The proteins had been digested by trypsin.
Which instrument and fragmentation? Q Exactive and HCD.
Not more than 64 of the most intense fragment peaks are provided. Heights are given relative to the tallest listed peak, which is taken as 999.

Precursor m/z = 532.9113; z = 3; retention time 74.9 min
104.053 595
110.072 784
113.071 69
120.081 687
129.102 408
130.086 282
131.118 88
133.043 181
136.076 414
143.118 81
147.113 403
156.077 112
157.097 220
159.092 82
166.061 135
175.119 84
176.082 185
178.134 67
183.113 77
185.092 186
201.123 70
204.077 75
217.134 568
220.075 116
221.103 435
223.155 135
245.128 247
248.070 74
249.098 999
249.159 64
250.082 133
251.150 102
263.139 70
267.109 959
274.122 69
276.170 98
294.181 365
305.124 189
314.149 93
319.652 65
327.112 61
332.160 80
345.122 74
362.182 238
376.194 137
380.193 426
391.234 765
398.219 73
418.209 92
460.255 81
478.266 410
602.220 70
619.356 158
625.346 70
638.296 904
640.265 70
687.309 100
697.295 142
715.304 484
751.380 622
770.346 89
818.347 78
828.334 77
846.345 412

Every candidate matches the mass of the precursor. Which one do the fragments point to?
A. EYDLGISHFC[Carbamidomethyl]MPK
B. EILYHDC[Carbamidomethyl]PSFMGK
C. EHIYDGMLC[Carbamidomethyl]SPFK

C

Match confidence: 0.99
Peak assignments: 104.05: M immonium, 110.07: H immonium, 120.08: F immonium, 129.10: y1-H2O, 130.09: y1-NH3, 133.04: C(cam) immonium, 136.08: Y immonium, 147.11: y1, 157.10: internal-SP-CO, 185.09: internal-SP, 217.13: internal-PF-CO, 220.08: internal-C[Carbamidomethyl]S-CO, 223.16: internal-HI-CO, 245.13: internal-PF, 248.07: internal-C[Carbamidomethyl]S, 249.10: b2-H2O, 251.15: internal-HI, 267.11: b2, 274.12: internal-LC[Carbamidomethyl], 276.17: y2-H2O, 294.18: y2, 314.15: internal-SPF-H2O, 319.65: y5++, 327.11: internal-C[Carbamidomethyl]SP-H2O, 332.16: internal-SPF, 345.12: internal-C[Carbamidomethyl]SP, 362.18: b3-H2O, 376.19: y6++, 380.19: b3, 391.23: y3, 460.26: y4-H2O, 478.27: y4, 638.30: y5, 687.31: a6, 697.30: b6-H2O, 715.30: b6, 751.38: y6, 818.35: a7, 828.33: b7-H2O, 846.35: b7